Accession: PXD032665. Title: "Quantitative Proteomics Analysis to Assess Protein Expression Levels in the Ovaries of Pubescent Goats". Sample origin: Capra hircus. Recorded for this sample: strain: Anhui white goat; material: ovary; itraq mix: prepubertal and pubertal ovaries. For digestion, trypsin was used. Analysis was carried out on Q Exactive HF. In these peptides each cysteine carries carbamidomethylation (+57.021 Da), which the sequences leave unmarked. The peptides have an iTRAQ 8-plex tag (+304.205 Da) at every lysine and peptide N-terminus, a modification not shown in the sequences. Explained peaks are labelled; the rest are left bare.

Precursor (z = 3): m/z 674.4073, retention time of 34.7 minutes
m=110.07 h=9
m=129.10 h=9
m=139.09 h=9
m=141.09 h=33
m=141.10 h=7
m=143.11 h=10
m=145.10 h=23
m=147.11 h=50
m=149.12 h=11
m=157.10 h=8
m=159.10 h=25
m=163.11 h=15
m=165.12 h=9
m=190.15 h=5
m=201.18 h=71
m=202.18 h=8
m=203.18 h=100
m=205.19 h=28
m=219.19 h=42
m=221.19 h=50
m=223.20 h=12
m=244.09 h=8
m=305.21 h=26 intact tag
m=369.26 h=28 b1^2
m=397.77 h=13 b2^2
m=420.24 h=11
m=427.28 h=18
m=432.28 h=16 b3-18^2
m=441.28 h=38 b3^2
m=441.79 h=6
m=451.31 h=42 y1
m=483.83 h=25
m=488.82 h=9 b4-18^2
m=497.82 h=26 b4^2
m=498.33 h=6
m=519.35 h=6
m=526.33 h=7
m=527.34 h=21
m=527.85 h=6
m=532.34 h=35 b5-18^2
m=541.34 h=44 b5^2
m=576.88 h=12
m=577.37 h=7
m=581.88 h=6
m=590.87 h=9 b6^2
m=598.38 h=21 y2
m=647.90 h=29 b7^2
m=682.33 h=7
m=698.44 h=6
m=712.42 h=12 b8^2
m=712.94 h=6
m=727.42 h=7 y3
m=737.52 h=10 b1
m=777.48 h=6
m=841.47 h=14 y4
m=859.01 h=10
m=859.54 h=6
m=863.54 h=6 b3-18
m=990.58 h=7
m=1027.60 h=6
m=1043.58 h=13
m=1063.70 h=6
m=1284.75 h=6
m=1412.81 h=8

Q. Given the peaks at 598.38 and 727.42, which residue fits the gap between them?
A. The spacing of 129.04 matches glutamate (E), whose residue mass is 129.04.

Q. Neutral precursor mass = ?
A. Neutral mass: 2020.200 Da; formula: (m/z − 1.00728) × 3.

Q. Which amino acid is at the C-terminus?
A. Lysine, written K.

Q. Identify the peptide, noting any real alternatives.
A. KGSLSVNEFK - 0.99

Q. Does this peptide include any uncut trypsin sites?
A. missed=1; after K1.

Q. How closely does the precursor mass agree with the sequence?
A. The expected m/z is 674.4101, making the error -4.2 ppm.

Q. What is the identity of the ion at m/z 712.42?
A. It is b8^2 at m/z 712.42: the first 8 residues (KGSLSVNE), charge 2+.